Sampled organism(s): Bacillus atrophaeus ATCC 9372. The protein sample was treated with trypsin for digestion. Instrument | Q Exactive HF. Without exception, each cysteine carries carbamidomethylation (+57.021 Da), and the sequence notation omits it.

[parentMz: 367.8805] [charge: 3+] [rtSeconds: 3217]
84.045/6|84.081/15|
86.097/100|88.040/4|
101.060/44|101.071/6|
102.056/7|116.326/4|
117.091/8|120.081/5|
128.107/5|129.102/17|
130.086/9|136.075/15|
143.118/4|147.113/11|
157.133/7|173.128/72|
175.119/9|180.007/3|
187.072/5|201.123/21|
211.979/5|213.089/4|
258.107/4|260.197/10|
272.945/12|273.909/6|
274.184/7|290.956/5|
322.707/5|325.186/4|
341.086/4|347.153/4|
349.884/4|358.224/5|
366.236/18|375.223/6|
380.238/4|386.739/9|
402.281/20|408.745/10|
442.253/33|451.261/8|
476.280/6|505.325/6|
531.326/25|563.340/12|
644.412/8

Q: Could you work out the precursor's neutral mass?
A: A neutral mass of 1100.620 Da follows from (m/z − 1.00728) × 3.

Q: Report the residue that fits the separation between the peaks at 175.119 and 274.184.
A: Observed difference: 99.065. Matching residue: valine (V). Residue mass: 99.068.

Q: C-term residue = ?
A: R (arginine).

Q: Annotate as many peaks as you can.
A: y1 at 175.119; y2 at 274.184; y3 at 402.281; y4 at 531.326; y5 at 644.412; y5 2+ at 322.707; y6 2+ at 358.224; y7 2+ at 386.739; y8 2+ at 451.261; b2 at 201.123; y8-H2O 2+ at 442.253; a2 at 173.128; internal EG at 187.072; internal EGA at 258.107; Imm-E-H2O at 84.045; Imm-K-NH3 at 84.081; Imm-L/I at 86.097; Imm-E at 102.056

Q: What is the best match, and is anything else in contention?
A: SIEGALEKVR
Estimated probability: 0.99
Not ruled out: none

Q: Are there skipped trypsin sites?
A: 1 missed, following K8.

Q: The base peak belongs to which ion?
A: The identity of the m/z 86.097 peak is Imm-L/I: the immonium ion of leucine or isoleucine.

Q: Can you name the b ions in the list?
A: b2.

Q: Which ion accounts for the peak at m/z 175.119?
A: Ion: y1. m/z: 175.119. Corresponds to the last residue (R), charge 1+.